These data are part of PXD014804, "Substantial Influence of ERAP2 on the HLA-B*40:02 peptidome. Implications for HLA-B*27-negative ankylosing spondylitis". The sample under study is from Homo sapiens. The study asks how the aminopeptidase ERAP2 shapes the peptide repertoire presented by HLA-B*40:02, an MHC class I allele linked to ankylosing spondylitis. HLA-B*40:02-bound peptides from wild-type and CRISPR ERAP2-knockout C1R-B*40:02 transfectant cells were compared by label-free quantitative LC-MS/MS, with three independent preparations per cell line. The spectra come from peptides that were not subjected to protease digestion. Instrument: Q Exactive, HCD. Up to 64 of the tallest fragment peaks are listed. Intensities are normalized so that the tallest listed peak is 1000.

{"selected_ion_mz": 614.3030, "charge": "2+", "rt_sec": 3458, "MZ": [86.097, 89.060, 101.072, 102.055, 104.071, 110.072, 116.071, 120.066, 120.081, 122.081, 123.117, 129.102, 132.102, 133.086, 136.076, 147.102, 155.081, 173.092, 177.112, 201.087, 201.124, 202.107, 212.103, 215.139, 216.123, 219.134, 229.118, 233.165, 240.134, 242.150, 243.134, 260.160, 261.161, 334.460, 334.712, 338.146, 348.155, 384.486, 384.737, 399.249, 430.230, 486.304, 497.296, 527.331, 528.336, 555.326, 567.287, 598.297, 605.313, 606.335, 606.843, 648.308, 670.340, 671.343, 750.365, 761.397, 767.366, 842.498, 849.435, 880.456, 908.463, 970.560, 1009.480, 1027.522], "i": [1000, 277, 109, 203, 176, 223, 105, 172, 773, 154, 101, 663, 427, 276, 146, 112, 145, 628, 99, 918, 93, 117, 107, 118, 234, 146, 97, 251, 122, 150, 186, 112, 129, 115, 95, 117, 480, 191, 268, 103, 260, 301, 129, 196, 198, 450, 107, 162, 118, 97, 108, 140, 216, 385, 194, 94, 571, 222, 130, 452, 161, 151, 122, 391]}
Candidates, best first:
  AEFLAEHPNVT (99%)
PTMs: none | Formula: C55H82N14O18 | Intensity explained: 47% | Taxon: Homo sapiens | Precursor neutral mass: 1226.591 Da | Residues whose order the peaks leave open: A1-E2, A5-E6, P8-N9
Identified fragments:
ion	m/z
imm(L/I)	86.10
b2	201.09
imm(F)	120.08
a2	173.09
y7	767.37
b3	348.16
y8	880.46
y9	1027.52
y4	430.23
int. FL-CO	233.17
imm(H)	110.07
y1-H2O	102.06
y1	120.07
y2	219.13
int. FL	261.16
b9	1009.48
int. AEH	338.15
y5	567.29
int. PN	212.10
y2-H2O	201.12